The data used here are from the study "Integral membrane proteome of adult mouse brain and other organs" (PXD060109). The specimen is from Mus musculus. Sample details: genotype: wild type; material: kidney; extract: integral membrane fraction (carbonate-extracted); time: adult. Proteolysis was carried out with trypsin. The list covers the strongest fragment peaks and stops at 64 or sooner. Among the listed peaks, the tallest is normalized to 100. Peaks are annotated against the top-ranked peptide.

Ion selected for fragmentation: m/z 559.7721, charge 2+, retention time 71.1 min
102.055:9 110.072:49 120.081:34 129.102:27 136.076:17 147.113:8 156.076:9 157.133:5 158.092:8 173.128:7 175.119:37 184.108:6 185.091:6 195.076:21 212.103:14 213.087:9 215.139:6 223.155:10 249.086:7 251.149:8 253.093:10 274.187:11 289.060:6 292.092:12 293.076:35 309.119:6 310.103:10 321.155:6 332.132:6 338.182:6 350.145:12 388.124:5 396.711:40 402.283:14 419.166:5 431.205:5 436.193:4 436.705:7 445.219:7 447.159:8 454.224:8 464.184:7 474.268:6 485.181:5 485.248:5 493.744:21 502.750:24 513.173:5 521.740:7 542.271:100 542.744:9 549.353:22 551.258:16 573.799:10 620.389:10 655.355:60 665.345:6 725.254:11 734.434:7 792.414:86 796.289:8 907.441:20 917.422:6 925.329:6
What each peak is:
110.072	imm(H)
120.081	imm(F)
136.076	imm(Y)
158.092	y1-NH3
175.119	y1
185.091	a2
195.076	b2-H2O
213.087	b2
332.132	b3-H2O
350.145	b3
436.193	a4
445.219	y7-NH3 2+
447.159	b4-NH3
464.184	b4
493.744	y8-NH3 2+
542.271	y4
551.258	precursor-NH3 2+
655.355	y5
Top candidate: DPHNIYFGR
Estimated probability: 0.95
Modifications: none
Molecular formula: C51H71N15O14
Calculated monoisotopic mass: 1117.5305 Da
Error: -0.8 ppm
Bonds covered: 5 of 8
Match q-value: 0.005
Source protein: tRNA (guanine(10)-N(2))-methyltransferase TRMT11 (Trmt11, Q9CWH5)
Taxon: Mus musculus
Order taken from the database: D1-P2, Y6-G8